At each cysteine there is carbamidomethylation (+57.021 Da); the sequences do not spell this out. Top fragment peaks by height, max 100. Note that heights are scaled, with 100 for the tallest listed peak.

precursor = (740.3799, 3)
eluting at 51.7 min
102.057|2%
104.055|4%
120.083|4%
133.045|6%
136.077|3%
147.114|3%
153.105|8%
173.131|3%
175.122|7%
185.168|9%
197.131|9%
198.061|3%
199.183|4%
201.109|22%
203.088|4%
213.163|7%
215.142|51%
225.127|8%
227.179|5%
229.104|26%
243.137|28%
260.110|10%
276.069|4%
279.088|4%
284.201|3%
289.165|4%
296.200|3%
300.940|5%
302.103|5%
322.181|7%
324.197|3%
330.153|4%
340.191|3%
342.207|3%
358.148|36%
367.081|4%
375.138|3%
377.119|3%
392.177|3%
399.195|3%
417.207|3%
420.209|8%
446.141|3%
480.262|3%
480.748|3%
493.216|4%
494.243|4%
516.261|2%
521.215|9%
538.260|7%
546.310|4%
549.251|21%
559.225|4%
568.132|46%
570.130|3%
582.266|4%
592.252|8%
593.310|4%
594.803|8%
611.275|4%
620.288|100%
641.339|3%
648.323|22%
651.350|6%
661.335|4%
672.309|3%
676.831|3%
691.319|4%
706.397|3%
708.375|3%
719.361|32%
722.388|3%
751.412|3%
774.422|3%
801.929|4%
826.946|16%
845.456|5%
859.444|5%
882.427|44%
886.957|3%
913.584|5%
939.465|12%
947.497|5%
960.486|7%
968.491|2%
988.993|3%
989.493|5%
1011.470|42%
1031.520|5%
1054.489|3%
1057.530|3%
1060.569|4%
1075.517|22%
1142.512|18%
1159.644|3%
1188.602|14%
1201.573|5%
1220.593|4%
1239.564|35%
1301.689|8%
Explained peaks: 175.12: y(1) +R, 546.31: y(4) +ENK, 661.34: y(5) +D, 774.42: y(6) +L, 845.46: y(7) +A, 960.49: y(8) +D, 480.75: y(8)²⁺, 1075.52: y(9) +N(+0.98), 538.26: y(9)²⁺, 1188.60: y(10) +L, 594.80: y(10)²⁺, 1301.69: y(11) +I, 651.35: y(11)²⁺, 751.41: y(13)²⁺ +SI, 801.93: y(14)²⁺ +T, 859.44: y(15)²⁺ +D, 939.47: y(16)²⁺ +C, 988.99: y(17)²⁺ +V, 243.14: b(2) +EL, 342.21: b(3) +V, 1031.52: b(9), 225.13: b(2)-H2O, 324.20: b(3)-H2O, 102.06: a(1), 215.14: a(2), 302.10: int(N(+0.98)DA), 375.14: int(VCD), 377.12: int(CDT), 417.21: int(DTSI), 133.05: C(cam) immonium, 989.49: y(17)²⁺ iso1
Peptide: ELVCDTSIILN(+0.98)DALDENKR
Confidence in the match: firm
Competing matches: none
Calculated mass: 2218.0787 Da; Intensity explained: 26%; Cleavages seen: 14 of 18; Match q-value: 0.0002; Taxon: Brochothrix thermosphacta; Neutral mass: 2218.118 Da; Order taken from the database: E1-L2, S7-I8, E16-K18

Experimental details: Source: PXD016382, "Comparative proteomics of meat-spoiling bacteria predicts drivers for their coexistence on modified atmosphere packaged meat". Experimental condition: material: bacterial cells; medium: meat simulation medium; time: exponential growth phase. The proteins had been digested by trypsin. The instrument in this experiment was Q Exactive HF-X; ions were fragmented by HCD.